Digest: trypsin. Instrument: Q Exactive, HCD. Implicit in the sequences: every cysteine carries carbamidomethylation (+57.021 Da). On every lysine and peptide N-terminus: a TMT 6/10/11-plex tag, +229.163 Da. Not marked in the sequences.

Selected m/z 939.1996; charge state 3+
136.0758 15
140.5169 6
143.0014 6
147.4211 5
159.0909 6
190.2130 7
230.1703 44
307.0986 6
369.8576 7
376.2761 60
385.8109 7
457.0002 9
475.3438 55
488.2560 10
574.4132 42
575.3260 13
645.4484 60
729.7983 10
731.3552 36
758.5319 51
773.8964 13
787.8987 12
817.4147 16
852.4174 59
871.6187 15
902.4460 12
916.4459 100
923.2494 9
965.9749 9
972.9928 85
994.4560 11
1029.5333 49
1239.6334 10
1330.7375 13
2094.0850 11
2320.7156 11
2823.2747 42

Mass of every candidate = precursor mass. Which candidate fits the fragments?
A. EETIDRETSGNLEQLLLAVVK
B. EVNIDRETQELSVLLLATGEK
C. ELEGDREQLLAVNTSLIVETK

Candidate A, EETIDRETSGNLEQLLLAVVK. b and y ions matched in the spectrum: 14 for A, 1 for B and 1 for C.

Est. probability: 99%
Annotation: 230.1703 is tag ion | 376.2761 is y1 | 475.3438 is y2 | 488.2560 is b2 | 574.4132 is y3 | 645.4484 is y4 | 731.3552 is b11 2+ | 758.5319 is y5 | 787.8987 is b12 2+ | 817.4147 is b5 | 852.4174 is b13 2+ | 871.6187 is y6 | 916.4459 is b14 2+ | 972.9928 is b15 2+ | 1029.5333 is b16 2+